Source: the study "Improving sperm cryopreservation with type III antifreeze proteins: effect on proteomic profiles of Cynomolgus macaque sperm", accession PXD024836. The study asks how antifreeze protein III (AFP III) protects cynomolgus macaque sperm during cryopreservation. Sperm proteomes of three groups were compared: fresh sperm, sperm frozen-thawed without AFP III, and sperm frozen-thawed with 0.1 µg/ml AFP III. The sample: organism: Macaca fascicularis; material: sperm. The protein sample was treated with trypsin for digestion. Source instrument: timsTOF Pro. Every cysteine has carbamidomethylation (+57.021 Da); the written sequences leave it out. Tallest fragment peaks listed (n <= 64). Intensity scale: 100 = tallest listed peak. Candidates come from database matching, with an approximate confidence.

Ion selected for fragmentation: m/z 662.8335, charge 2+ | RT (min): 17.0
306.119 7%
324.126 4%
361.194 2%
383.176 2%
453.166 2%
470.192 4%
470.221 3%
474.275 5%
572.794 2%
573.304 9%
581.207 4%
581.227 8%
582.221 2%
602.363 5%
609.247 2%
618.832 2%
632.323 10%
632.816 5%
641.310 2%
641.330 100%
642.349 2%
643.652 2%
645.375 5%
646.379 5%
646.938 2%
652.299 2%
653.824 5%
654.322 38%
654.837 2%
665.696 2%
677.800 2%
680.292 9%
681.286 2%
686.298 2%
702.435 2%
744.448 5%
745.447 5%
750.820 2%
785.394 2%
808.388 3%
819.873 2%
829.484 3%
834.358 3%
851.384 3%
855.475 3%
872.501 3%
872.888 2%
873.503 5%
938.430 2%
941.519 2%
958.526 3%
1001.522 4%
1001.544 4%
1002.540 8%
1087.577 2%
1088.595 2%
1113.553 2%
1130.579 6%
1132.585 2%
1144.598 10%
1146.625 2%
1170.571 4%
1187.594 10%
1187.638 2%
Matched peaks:
306.119 b3-H2O
324.126 b3
361.194 y2
453.166 b4
474.275 y3
581.227 b5
645.375 y4
652.299 a6
653.824 prec-H2O²⁺
654.322 prec-NH3²⁺
680.292 b6
744.448 y5
834.358 b7-NH3
851.384 b7
855.475 y6-NH3
872.501 y6
1001.544 y7
1113.553 y8-NH3
1130.579 y8
1170.571 y9-NH3
1187.594 y9
Potential peptides:
1) HGEEQVK[Carbamyl]IWR - good
Monoisotopic mass: 1323.6684 Da
Cleavages seen: 8 of 9
Precursor neutral mass: 1323.652 Da
Order taken from the database: W9-R10